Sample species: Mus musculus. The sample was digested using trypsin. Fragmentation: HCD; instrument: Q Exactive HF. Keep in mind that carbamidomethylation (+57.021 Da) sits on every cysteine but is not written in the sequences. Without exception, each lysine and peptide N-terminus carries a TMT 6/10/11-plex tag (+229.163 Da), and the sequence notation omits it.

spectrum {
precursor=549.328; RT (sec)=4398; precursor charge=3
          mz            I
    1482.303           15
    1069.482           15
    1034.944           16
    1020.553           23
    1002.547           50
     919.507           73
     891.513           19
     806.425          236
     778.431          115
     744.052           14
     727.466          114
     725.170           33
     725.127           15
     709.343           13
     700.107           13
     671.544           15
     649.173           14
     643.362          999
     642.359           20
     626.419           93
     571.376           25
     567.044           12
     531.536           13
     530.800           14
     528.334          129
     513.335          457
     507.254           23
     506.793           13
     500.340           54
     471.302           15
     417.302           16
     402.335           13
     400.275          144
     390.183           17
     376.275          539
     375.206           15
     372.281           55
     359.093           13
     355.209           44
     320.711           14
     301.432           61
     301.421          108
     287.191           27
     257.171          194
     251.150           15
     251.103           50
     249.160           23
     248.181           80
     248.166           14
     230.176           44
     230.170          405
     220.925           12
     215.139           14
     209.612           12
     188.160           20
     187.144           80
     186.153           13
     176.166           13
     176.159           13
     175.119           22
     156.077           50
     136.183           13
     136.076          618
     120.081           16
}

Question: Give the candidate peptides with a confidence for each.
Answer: GLQDYLTIHK
Certainty: very high, 99%

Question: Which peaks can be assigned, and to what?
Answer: 136.076: imm Y; 187.144: internal LT-CO; 215.139: internal LT; 230.170: whole tag; 251.150: internal IH; 257.171: y2 2+; 287.191: b1; 372.281: a2; 376.275: y1; 400.275: b2; 500.340: a3; 513.335: y2; 528.334: b3; 626.419: y3; 643.362: b4; 727.466: y4; 778.431: a5; 806.425: b5; 891.513: a6; 919.507: b6; 1002.547: b7-H2O; 1020.553: b7

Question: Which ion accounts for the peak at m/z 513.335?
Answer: Identity of m/z 513.335: y2 - the last 2 residues (HK), charge 1+.

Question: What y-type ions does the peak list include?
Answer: y1, y2, y3 and y4.

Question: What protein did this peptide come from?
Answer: Thyrotropin-releasing hormone-degrading ectoenzyme (Trhde, Q8K093), residues 591 to 600.

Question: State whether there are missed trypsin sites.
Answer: None were missed.